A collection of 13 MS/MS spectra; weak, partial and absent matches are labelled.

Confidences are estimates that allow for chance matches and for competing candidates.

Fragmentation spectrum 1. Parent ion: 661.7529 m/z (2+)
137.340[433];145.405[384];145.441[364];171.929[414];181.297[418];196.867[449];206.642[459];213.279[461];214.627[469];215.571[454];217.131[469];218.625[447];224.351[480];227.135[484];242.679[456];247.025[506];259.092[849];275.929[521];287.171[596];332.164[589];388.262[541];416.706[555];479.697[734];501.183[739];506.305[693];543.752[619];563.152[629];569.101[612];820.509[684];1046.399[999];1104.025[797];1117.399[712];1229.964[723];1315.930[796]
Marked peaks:
287.171	b3 +KAS
1046.399	b12
259.092	y2-H2O
Leading candidate: KASGGGDADGDDEE
Match confidence: tentative, 60%
Competing matches: something else (tentative, 40%)

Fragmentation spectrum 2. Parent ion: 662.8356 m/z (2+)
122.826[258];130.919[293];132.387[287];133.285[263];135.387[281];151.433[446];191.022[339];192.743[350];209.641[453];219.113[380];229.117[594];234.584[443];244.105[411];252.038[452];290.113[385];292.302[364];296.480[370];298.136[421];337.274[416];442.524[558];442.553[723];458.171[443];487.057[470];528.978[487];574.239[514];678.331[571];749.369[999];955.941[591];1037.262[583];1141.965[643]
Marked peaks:
678.331	y6
749.369	y7 +A
229.117	b2 +LD
298.136	b3-H2O
Leading candidate: LDSFLATIDDSK
Match confidence: good, 90%
Error: +0.6 ppm | Bonds covered: 3 of 11 | Order not shown by the fragments: L1-D2, S3-L5, T7-K12

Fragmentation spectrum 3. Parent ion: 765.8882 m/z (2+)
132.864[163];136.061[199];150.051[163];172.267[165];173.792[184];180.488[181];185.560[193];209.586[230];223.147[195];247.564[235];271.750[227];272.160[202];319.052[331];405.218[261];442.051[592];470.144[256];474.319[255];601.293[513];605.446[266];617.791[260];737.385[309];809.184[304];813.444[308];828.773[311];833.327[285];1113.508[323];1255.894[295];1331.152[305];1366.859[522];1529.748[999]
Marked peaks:
601.293	y5
813.444	y7 +VI
272.160	b3 +VTA
Leading candidate: VTAESTEVIAPEER
Match confidence: tentative, 60%
Competing matches: something else (tentative, 40%)

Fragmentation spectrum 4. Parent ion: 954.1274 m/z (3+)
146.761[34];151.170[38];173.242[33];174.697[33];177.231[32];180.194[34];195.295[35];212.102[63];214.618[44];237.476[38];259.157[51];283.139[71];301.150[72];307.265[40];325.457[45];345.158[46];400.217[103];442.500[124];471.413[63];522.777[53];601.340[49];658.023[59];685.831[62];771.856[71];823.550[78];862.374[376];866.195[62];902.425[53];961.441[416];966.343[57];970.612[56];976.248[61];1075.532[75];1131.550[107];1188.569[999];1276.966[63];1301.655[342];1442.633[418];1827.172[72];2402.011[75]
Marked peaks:
862.374	y8
961.441	y9 +V
1131.550	y11 +GI
1188.569	y12 +G
1301.655	y13 +L
301.150	b4
400.217	b5 +V
212.102	b3-H2O
283.139	b4-H2O
1442.633	b15-H2O
Leading candidate: AASAVADNGTKEEESVLGGIVDDAEEGVK
Match confidence: good, 90%
Error: -0.6 ppm | Bonds covered: 7 of 28 | Order not shown by the fragments: A1-A4, A6-V16, G19-I20, D22-K29

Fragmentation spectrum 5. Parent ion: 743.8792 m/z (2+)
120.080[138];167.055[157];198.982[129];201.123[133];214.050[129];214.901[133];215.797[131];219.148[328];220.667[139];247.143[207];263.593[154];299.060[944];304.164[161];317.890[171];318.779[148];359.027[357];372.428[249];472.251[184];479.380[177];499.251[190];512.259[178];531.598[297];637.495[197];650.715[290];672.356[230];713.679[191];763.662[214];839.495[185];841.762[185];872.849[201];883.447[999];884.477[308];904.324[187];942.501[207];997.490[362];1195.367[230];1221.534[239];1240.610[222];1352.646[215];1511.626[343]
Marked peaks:
672.356	y6
883.447	y8 +PN
997.490	y9 +N
499.251	y9 2+
1240.610	y12 +GSV
247.143	b2 +VF
304.164	b3 +G
472.251	b5-H2O
219.148	a2
120.080	imm. F
Leading candidate: VFGSVNPNPAEVEK
Match confidence: good, 90%
Error: -1.7 ppm | Bonds covered: 5 of 13 | Protein match: Protein EMSY-LIKE 3 (EML3, F4K2F0) | Order not shown by the fragments: V1-F2, S4-V5, P7-N8, P9-K14

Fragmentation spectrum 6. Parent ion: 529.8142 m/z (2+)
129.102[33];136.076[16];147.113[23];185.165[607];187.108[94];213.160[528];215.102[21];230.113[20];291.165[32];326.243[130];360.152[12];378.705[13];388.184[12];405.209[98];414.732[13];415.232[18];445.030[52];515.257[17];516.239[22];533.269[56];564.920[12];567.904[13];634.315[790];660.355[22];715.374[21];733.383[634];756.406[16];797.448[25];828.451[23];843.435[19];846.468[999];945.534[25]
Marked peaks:
147.113	y1 +K
291.165	y3 +SG
405.209	y4 +N
533.269	y5 +Q
634.315	y6 +T
733.383	y7 +V
846.468	y8 +I
945.534	y9 +V
213.160	b2 +LV
326.243	b3 +I
129.102	y1-H2O
187.108	y2-NH3
388.184	y4-NH3
515.257	y5-H2O
516.239	y5-NH3
715.374	y7-H2O
828.451	y8-H2O
414.732	y8-H2O 2+
185.165	a2
230.113	int TQ
Leading candidate: LVIVTQNSGK
Match confidence: firm, 99%
Error: +0.6 ppm | Bonds covered: 8 of 9 | Order not shown by the fragments: S8-G9

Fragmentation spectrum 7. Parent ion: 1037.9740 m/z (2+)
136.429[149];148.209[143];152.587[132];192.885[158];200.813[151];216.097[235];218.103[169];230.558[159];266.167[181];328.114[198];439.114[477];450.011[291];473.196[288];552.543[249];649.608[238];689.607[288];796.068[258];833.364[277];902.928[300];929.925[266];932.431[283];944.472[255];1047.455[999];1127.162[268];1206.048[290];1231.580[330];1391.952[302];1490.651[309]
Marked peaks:
833.364	y7
932.431	y8 +V
1047.455	y9 +D
1231.580	y11 +AL
216.097	b2 +SQ
473.196	b5 +ADA
Leading candidate: SQADALEEALDVDDLEADR
Match confidence: good, 90%
Error: -0.2 ppm | Bonds covered: 6 of 18 | Order not shown by the fragments: S1-Q2, A3-A5, L6-E8, A9-L10, D13-R19

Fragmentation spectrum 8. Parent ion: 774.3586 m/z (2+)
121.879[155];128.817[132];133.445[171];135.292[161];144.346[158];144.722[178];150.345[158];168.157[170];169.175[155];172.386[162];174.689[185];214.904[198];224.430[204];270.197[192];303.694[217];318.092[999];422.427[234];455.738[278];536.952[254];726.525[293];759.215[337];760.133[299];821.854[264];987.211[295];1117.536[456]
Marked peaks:
1117.536	y10
318.092	b3 +SDD
Leading candidate: SDDISENTPVDEVK
Match confidence: tentative, 60%
Competing matches: something else (tentative, 40%)

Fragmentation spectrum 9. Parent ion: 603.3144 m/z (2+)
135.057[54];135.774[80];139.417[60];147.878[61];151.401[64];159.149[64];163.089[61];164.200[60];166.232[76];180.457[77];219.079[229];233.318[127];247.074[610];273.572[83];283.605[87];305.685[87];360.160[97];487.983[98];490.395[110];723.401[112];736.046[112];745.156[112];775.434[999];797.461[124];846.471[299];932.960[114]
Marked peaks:
775.434	y7
846.471	y8 +A
247.074	b2 +DM
360.160	b3 +I
219.079	a2
Leading candidate: DMIAPVVDAFK
Match confidence: good, 90%
Error: -1.6 ppm | Bonds covered: 3 of 10 | Order not shown by the fragments: D1-M2, P5-K11

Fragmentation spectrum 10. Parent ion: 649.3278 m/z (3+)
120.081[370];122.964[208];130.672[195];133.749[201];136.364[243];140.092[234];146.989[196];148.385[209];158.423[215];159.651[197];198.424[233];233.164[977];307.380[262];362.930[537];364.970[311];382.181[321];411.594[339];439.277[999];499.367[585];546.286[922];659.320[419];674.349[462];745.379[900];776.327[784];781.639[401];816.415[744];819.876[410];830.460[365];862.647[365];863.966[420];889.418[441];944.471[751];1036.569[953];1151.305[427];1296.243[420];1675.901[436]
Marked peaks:
674.349	y5
745.379	y6 +A
816.415	y7 +A
944.471	y8 +Q
546.286	b5
776.327	b7 +DD
889.418	b8 +L
Leading candidate: TELTTDDLLQAAQIEER
Match confidence: good, 90%
Error: -1.3 ppm | Bonds covered: 7 of 16 | Order not shown by the fragments: T1-T5, Q13-R17

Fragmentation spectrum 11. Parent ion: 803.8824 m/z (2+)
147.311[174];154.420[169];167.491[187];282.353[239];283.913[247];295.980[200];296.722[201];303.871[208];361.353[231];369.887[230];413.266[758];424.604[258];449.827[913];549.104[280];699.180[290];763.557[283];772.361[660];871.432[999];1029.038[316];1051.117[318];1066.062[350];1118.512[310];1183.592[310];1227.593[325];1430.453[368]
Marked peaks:
772.361	y6
871.432	y7 +V
1227.593	y10 +DQL
Leading candidate: FTMDQLVSEFAYR
Match confidence: good, 90%
Error: +0.3 ppm | Bonds covered: 3 of 12 | Order not shown by the fragments: F1-M3, D4-L6, S8-R13

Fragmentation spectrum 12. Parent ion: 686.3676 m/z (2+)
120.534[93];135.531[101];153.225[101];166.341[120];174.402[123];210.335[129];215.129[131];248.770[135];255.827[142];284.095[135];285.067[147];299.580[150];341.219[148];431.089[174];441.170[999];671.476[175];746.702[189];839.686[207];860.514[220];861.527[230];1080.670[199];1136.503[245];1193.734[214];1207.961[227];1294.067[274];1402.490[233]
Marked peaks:
860.514	y7
441.170	b4
Leading candidate: DPNNAPVYQLLK
Match confidence: tentative, 60%
Competing matches: something else (tentative, 40%)

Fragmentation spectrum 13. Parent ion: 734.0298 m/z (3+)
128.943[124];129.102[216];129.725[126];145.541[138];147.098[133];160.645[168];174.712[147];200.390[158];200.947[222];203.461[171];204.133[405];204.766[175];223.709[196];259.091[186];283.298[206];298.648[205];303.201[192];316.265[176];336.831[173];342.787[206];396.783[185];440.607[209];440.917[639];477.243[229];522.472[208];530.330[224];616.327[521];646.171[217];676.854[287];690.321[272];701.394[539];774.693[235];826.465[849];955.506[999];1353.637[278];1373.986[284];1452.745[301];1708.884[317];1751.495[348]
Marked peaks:
204.133	y2 +GK
303.201	y3 +V
530.330	y6 +GAV
701.394	y8 +GN
616.327	b6
826.465	b8 +PL
955.506	b9 +E
129.102	y1-H2O
Leading candidate: KLSESAPLEEEGNDGNGAVVGK
Match confidence: good, 90%
Error: +0.9 ppm | Bonds covered: 7 of 21 | Order not shown by the fragments: K1-A6, P7-L8, E10-D14, G15-N16, G17-V19, G21-K22

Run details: The sample is from Arabidopsis thaliana. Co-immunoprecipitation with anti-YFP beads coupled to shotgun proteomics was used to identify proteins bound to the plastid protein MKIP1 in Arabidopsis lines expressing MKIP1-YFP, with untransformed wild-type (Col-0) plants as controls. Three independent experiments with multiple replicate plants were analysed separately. Digest: trypsin. Analysis was carried out on Q Exactive. Processing: isotope clusters collapsed and converted to charge 1; other peaks left as measured.